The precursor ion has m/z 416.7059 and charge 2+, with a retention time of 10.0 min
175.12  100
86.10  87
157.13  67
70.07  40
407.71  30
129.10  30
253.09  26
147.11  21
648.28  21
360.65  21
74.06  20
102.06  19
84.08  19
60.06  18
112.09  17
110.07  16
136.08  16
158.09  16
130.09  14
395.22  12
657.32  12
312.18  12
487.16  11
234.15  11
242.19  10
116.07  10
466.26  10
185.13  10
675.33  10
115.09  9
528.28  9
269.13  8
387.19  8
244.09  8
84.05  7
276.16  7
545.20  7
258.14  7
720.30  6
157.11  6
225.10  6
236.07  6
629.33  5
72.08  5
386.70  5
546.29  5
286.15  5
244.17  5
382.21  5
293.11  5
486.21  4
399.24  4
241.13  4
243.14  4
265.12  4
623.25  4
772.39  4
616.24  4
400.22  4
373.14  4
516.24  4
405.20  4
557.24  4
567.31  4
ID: AIDQEEK - 90%
Calculated monoisotopic mass: 831.3974 Da | Precursor error: -0.2 ppm | Intensity explained: 37% | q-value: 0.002 | Protein: Lysophosphatidylcholine acyltransferase 1 (LPCAT1, Q8NF37) | Protein positions: 462-468 | Protein's organism: Homo sapiens | Measured neutral mass: 831.397 Da | Order not fixed by the main ion series: A1-I2, D3-Q4
Assignments:
175.12  100 (unknown)
86.10  87 (imm L/I)
157.13  67 (a2)
70.07  40 (unknown)
407.71  30 (unknown)
129.10  30 (y1-H2O)
253.09  26 (unknown)
147.11  21 (y1)
648.28  21 (y5)
360.65  21 (unknown)
74.06  20 (unknown)
102.06  19 (imm E)
84.08  19 (imm K-NH3)
60.06  18 (unknown)
112.09  17 (unknown)
110.07  16 (unknown)
136.08  16 (unknown)
158.09  16 (unknown)
130.09  14 (y1-NH3)
395.22  12 (unknown)
657.32  12 (unknown)
312.18  12 (unknown)
487.16  11 (unknown)
234.15  11 (unknown)
242.19  10 (unknown)
116.07  10 (unknown)
466.26  10 (unknown)
185.13  10 (b2)
675.33  10 (unknown)
115.09  9 (unknown)
528.28  9 (unknown)
269.13  8 (unknown)
387.19  8 (y3-H2O)
244.09  8 (unknown)
84.05  7 (imm E-H2O)
276.16  7 (y2)
545.20  7 (unknown)
258.14  7 (y2-H2O)
720.30  6 (unknown)
157.11  6 (unknown)
225.10  6 (unknown)
236.07  6 (unknown)
629.33  5 (unknown)
72.08  5 (unknown)
386.70  5 (unknown)
546.29  5 (unknown)
286.15  5 (unknown)
244.17  5 (unknown)
382.21  5 (unknown)
293.11  5 (unknown)
486.21  4 (unknown)
399.24  4 (unknown)
241.13  4 (unknown)
243.14  4 (unknown)
265.12  4 (unknown)
623.25  4 (unknown)
772.39  4 (unknown)
616.24  4 (unknown)
400.22  4 (unknown)
373.14  4 (int(DQE))
516.24  4 (y4-NH3)
405.20  4 (y3)
557.24  4 (unknown)
567.31  4 (unknown)

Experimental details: The sample was taken from Homo sapiens. Experimental condition: time: 7 h; method: label-free. The enzyme used for digestion was trypsin. Method used for fragmentation: HCD.